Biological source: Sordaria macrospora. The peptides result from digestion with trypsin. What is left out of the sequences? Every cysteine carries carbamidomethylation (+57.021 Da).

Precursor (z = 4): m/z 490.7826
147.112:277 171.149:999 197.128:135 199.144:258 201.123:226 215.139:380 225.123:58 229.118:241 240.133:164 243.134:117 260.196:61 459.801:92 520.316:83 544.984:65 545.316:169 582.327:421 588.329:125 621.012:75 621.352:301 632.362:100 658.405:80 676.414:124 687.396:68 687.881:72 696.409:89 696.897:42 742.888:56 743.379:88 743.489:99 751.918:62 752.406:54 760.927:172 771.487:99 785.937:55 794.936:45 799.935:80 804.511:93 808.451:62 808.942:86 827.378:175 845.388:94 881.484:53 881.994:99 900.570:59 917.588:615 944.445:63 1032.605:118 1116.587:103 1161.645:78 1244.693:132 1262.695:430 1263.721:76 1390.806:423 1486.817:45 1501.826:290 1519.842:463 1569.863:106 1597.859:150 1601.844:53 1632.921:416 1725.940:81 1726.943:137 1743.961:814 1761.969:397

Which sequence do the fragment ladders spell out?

From precursor m/z 490.7826 and charge 4+, the neutral mass comes to 1959.101 Da.

y series, C-terminal end first, starting from the mass of water plus a proton (19.018):
y1 147.112: +128.094 = K
y2 260.196: +113.084 = L/I
y4 520.316: +260.120 = a gap (could be L/I + M(+15.99), or P + Y, in either order)
y5 676.414: +156.098 = R
y6 804.511: +128.097 = K
y7 917.588: +113.077 = L/I
y8 1032.605: +115.017 = D
y9 1161.645: +129.040 = E
y10 1262.695: +101.050 = T
y11 1390.806: +128.111 = K
y12 1519.842: +129.036 = E
y13 1632.921: +113.079 = L/I
y14 1761.969: +129.048 = E
Remainder from the last y ion to MH+: 198.14 = a mass that would fit V + V

These singly charged ions give only part of the sequence: <198.14>ELEKTEDLKR<260.120>LK. L is written for L/I.

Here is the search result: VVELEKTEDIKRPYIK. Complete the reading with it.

Gap 198.14 -> VV (198.137)
Gap 260.120 -> PY (260.116)
Peptide mass: 1959.104 Da (calculated).

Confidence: 99%
Fragment ions: y1 (147.112), a2 (171.149), b2 (199.144), int VE-CO (201.123), int EL-CO (215.139), int EL-H2O (225.123), int VE (229.118), int EL (243.134), y2 (260.196), y4 (520.316), y13³⁺ (544.984), int KRPY (545.316), y15³⁺ (621.012), y5 (676.414), y11-NH3²⁺ (687.396), y12-NH3²⁺ (751.918), b13-NH3²⁺ (760.927), y6 (804.511), y13-NH3²⁺ (808.451), y14²⁺ (881.484), y7-NH3 (900.570), y7 (917.588), y8 (1032.605), y9 (1161.645), y10-H2O (1244.693), y10 (1262.695), y11 (1390.806), y12-H2O (1501.826), y12 (1519.842), y13 (1632.921), y14-H2O (1743.961), y14 (1761.969)